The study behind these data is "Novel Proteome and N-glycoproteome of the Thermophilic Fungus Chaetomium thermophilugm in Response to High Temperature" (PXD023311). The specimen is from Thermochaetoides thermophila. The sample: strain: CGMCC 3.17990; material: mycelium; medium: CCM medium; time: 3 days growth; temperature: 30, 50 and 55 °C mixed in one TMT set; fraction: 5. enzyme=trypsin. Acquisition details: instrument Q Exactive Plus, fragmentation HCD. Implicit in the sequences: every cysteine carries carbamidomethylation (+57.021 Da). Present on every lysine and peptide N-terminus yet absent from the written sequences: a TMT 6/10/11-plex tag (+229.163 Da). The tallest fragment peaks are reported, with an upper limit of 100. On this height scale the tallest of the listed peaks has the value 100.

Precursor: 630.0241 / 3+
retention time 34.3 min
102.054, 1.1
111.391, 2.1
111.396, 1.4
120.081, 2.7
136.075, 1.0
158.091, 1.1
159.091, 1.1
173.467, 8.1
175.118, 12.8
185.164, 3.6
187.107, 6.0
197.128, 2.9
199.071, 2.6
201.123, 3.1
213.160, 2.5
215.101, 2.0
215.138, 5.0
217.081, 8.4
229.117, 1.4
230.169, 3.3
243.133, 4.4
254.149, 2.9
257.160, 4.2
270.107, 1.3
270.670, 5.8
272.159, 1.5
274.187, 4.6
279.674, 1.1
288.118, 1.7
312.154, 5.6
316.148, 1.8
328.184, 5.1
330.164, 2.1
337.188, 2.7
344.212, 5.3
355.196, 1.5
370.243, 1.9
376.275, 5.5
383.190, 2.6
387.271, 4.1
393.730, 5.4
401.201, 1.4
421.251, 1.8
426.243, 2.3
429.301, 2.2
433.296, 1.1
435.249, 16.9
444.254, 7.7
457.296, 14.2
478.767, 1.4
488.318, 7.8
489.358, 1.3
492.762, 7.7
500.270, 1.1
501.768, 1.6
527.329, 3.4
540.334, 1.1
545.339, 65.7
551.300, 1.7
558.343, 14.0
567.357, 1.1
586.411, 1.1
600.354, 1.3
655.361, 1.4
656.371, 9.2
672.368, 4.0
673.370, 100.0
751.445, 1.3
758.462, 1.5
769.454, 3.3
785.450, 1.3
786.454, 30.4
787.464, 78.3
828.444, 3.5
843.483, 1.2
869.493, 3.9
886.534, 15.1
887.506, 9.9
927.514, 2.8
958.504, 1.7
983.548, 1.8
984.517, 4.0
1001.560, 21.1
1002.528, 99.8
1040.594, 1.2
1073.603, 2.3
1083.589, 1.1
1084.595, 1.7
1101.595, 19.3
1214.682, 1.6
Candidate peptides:
#1 NITDLTDVLEGTIVR (near certain)
Mods: only the fixed ones
Molecular formula: C79[13C]4H143N20[15N]O28
Theoretical neutral mass: 1887.0516 Da
Error: -0.6 ppm
Explained intensity: 85%
From protein: RNA helicase (Ski2)-like protein (CTHT_0011080, G0S0S6)
Species: Chaetomium thermophilum
Observed mass: 1887.050 Da
Ions assigned: 175.12 (y1) | 274.19 (y2) | 387.27 (y3) | 488.32 (y4) | 545.34 (y5) | 787.46 (y7) | 886.53 (y8) | 1001.56 (y9) | 344.21 (b1) | 457.30 (b2) | 558.34 (b3) | 673.37 (b4) | 786.45 (b5) | 887.51 (b6) | 1002.53 (b7) | 1101.60 (b8) | 1214.68 (b9) | 158.09 (y1-17) | 257.16 (y2-17) | 370.24 (y3-17) | 527.33 (y5-18) | 656.37 (y6-18) | 769.45 (y7-18) | 983.55 (y9-18) | 1084.60 (y10-18) | 540.33 (b3-18) | 655.36 (b4-18) | 869.49 (b6-18) | 984.52 (b7-18) | 1083.59 (b8-18) | 429.30 (a2) | 758.46 (a5) | 1073.60 (a8) | 185.16 (internal VL-28) | 187.11 (internal DV-28) | 197.13 (internal IT-18) | 199.07 (internal TD-18) | 201.12 (internal DL-28) | 213.16 (internal VL) | 215.10 (internal DV) | 215.14 (internal IT) | 217.08 (internal TD) | 229.12 (internal DL) | 243.13 (internal LE) | 254.15 (internal GTI-18) | 270.11 (internal EGT-18) | 272.16 (internal GTI) | 288.12 (internal EGT) | 312.15 (internal ITD-18) | 316.15 (internal TDV) | 328.18 (internal DVL) | 330.16 (internal ITD) | 401.20 (internal LEGT) | 102.05 (immonium E) | 230.17 (intact tag)